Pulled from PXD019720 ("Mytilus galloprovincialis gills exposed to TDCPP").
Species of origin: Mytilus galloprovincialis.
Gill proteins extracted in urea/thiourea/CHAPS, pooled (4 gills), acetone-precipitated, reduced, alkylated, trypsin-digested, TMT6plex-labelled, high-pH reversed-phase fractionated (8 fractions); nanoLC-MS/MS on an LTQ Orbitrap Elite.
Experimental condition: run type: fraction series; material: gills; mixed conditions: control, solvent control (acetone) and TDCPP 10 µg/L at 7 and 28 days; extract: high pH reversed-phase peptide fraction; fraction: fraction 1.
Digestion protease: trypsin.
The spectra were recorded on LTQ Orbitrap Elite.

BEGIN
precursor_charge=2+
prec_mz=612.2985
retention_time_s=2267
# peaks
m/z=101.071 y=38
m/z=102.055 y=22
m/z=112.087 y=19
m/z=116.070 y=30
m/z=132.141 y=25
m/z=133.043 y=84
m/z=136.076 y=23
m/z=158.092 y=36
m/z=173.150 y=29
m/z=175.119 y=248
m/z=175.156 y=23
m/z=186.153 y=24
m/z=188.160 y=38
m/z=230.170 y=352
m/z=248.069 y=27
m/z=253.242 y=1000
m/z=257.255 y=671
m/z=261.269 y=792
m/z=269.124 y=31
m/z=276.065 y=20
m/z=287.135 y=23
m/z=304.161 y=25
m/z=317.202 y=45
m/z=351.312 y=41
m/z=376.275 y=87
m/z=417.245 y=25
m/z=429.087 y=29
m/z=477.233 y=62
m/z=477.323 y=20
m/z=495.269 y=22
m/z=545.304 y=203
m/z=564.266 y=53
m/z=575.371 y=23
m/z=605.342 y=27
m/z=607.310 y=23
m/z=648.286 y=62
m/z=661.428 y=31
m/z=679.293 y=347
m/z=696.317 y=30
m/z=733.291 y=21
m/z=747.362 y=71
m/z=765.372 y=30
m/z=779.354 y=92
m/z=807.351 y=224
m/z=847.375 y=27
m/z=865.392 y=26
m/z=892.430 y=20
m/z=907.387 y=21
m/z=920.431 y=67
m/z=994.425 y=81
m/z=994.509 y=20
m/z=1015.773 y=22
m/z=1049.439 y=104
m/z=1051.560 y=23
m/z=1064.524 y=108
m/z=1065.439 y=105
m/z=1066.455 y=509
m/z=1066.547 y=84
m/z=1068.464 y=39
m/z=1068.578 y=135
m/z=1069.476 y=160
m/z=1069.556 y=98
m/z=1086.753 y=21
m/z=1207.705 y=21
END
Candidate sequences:
1) (+229.16)-SC(+57.02)SDQLER (prob. 99%)
Modified residues: a TMT 6/10/11-plex tag on the N-terminus and carbamidomethylation on C2; Chemical formula: C45[13C]4H83N14[15N]O19S; Calculated monoisotopic mass: 1222.5815 Da; Precursor error: +0.8 ppm; Matched intensity: 30%; Protein's organism: Mytilus galloprovincialis; Order not fixed by the main ion series: none
Peaks accounted for: imm Q = 101.071; imm E = 102.055; imm R-NH3 = 112.087; imm C(cam) = 133.043; y_1-NH3 = 158.092; y_1 = 175.119; whole tag = 230.170; y_2-NH3 = 287.135; y_2 = 304.161; b_1 = 317.202; y_3 = 417.245; b_2 = 477.233; y_4 = 545.304; b_3 = 564.266; b_4 = 679.293; y_6 = 747.362; a_5 = 779.354; b_5 = 807.351; y_7 = 907.387; b_6 = 920.431